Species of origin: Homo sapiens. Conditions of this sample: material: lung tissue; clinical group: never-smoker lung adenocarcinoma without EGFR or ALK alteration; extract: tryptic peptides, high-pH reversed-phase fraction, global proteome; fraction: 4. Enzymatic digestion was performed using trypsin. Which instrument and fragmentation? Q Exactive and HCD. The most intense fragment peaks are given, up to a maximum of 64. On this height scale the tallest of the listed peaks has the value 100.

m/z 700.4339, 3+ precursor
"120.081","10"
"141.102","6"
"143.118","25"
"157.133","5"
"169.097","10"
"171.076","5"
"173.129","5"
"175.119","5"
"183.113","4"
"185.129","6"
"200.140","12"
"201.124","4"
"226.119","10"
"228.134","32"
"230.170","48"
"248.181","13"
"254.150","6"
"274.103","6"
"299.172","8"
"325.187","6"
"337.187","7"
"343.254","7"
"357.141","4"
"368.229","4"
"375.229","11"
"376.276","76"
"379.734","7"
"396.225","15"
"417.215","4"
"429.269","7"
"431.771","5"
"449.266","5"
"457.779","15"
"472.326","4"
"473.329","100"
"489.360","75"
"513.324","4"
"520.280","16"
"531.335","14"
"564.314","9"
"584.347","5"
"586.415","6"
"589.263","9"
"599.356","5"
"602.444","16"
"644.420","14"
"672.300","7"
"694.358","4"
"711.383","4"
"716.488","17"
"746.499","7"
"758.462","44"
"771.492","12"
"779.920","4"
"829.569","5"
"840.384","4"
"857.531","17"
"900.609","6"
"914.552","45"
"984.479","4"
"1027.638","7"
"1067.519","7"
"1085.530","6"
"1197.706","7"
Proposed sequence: (tmt)-LSTINVGLTSIANLPK(tmt) (prob. 0.99)
PTMs: a TMT 6/10/11-plex tag on the N-terminus and a TMT 6/10/11-plex tag on K16; Calculated mass: 2098.2767 Da; Backbone bonds with an ion: 11 of 15; Organism: Homo sapiens; Precursor neutral mass: 2098.280 Da; Termini: one end was not made by the enzyme; Order not fixed by the main ion series: S2-T3, T9-I11, A12-N13
Interpreted peaks:
157.133: internal IA-CO
173.129: internal SI-CO
183.113: internal SI-H2O
185.129: internal IA
200.140: internal IN-CO
201.124: internal SI
228.134: internal IN
230.170: cleaved tag
299.172: internal IAN
325.187: internal NLP
343.254: b1
376.276: y1
396.225: internal ANLP
473.329: y2
513.324: b3-H2O
531.335: b3
586.415: y3
644.420: b4
758.462: b5
771.492: y5
857.531: b6
914.552: b7
1027.638: b8
1197.706: b10-H2O